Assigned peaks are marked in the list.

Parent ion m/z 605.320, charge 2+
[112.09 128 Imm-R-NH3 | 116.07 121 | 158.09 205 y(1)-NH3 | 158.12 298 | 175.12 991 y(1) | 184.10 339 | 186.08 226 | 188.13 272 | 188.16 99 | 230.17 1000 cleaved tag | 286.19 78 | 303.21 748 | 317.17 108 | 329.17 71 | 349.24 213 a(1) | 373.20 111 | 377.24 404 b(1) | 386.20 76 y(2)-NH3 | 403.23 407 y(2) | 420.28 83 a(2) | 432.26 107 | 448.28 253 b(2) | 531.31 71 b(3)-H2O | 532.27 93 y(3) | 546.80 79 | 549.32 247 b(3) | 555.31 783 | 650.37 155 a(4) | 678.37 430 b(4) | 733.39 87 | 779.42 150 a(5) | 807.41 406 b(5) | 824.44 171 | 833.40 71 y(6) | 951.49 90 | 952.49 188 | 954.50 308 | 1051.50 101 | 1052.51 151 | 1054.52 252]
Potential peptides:
- (+229.16)-FATEEK(+100.02)R (highly likely, 90%)
Mods: a TMT 6/10/11-plex tag on the N-terminus and succinylation on K6
Chemical formula: C50[13C]4H85N12[15N]O18
Theoretical neutral mass: 1208.6240 Da
Share of listed intensity explained: 53%
Bonds covered: 6 of 6
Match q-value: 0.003
Protein match: Titin (Ttn, A2ASS6)
Residues: 1051-1057

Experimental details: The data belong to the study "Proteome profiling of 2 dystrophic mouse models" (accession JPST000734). Source species: Mus musculus. Conditions of this sample: strain: C57BL/6 background; material: tibialis anterior muscle; health: mixed: healthy and Duchenne muscular dystrophy models; multiplexed genotypes: wild type, mdx, mdx52 (3 mice each); fraction: IEF fraction 33. The protease used was trypsin. MS/MS on Q Exactive, fragmentation by HCD.